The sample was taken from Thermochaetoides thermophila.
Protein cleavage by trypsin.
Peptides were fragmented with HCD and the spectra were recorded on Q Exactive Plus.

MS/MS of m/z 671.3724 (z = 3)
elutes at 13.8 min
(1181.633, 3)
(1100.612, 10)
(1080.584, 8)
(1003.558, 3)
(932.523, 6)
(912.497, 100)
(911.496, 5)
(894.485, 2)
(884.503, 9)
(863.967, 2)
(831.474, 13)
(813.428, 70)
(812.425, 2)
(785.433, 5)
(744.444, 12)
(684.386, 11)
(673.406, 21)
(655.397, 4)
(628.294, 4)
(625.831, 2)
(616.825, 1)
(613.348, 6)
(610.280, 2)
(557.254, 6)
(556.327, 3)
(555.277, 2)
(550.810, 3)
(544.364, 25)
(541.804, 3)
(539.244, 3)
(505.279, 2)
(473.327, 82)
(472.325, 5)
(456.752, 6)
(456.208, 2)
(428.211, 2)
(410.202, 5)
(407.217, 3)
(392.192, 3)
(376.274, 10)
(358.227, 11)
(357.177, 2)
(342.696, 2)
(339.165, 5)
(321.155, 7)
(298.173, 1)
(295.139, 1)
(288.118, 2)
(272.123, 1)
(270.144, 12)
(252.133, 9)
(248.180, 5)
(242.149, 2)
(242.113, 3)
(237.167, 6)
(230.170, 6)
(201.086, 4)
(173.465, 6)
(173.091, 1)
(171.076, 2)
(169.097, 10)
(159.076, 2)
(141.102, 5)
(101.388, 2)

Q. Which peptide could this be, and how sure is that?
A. [+229.1629]-QPTGAEVPATSAEAPK[+229.1629]
Chance of being right: 99%

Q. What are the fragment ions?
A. 141.102 internal-PA-28, 159.076 internal-TG, 169.097 internal-PA, 173.091 internal-AT, 201.086 internal-AE, 230.170 intact tag, 237.167 y2^2+, 252.133 internal-PAT-18, 270.144 internal-PAT, 272.123 internal-AEA, 288.118 internal-SAE, 357.177 internal-GAEV, 358.227 b1, 376.274 y1, 428.211 internal-PATSA, 456.208 internal-PTGAE, 473.327 y2, 541.804 y9-18^2+, 544.364 y3, 550.810 y9^2+, 555.277 internal-PTGAEV, 556.327 b3, 557.254 internal-PATSAE, 613.348 b4, 655.397 y4-18, 673.406 y4, 684.386 b5, 744.444 y5, 785.433 a6, 813.428 b6, 831.474 y6, 884.503 a7, 894.485 b7-18, 912.497 b7, 932.523 y7, 1003.558 y8, 1080.584 b9, 1100.612 y9, 1181.633 b10